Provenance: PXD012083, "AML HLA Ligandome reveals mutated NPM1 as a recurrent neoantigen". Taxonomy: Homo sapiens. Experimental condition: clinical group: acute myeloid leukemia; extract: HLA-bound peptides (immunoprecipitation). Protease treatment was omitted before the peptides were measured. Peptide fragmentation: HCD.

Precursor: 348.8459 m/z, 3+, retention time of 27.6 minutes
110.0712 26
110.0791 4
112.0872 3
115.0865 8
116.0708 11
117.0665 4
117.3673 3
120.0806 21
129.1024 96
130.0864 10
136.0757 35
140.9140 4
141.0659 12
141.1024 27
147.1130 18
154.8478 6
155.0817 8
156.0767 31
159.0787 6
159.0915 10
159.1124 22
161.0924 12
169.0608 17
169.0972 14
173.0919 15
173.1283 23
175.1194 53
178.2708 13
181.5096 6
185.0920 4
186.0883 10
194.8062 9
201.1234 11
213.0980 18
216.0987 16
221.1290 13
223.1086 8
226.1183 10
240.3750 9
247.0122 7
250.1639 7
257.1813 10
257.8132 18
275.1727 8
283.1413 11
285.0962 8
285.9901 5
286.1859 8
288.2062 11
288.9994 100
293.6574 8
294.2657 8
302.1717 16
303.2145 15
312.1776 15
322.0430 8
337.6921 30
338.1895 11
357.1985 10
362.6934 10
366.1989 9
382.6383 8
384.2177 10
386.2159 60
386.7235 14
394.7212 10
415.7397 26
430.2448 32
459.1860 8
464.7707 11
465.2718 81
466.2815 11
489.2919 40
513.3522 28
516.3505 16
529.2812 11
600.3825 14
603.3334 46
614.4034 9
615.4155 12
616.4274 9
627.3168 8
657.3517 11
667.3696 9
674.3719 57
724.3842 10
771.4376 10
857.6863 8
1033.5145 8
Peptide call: EGSPANWKR
Reliability: firm, 99%
Close rivals: none in contention
Modifications: none; Molecular formula: C45H69N15O14; Monoisotopic mass: 1043.5148 Da; Mass error: +1.0 ppm; Backbone bonds with an ion: 6 of 8; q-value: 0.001; Source protein: Actin-like protein 6A (ACTL6A, O96019); Species: Homo sapiens; Neutral mass: 1043.516 Da
Annotation: 112.0872 R-NH3 immonium | 159.0787 a2 | 159.0915 W immonium | 169.0608 b2-H2O | 175.1194 y1 | 257.8132 y6+++ | 283.1413 int. PAN | 286.1859 y2-NH3 | 293.6574 y4-NH3++ | 302.1717 y4++ | 303.2145 y2 | 337.6921 y5++ | 386.2159 y6++ | 489.2919 y3 | 603.3334 y4 | 657.3517 y5-NH3 | 674.3719 y5 | 771.4376 y6